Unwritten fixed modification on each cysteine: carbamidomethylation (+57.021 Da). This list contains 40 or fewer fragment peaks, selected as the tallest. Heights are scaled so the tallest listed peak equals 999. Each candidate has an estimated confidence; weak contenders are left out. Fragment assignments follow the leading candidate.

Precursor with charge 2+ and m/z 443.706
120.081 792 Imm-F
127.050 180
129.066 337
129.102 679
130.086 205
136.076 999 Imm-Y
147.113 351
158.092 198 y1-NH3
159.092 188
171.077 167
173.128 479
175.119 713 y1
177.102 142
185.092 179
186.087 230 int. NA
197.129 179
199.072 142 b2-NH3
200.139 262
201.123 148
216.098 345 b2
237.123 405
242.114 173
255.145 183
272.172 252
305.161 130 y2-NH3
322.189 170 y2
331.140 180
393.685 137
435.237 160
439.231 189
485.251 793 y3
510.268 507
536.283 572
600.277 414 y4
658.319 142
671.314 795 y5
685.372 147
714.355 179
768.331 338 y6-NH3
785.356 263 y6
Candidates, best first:
1. TNADYFR (secure, 99%)
Chemical formula: C39H55N11O13; Theoretical neutral mass: 885.3981 Da; Backbone bonds with an ion: 6 of 6; Neutral mass: 885.397 Da; Order taken from the database: none

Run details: Protein digestion was performed with trypsin. MS2 spectra: HCD, acquired on Q Exactive HF.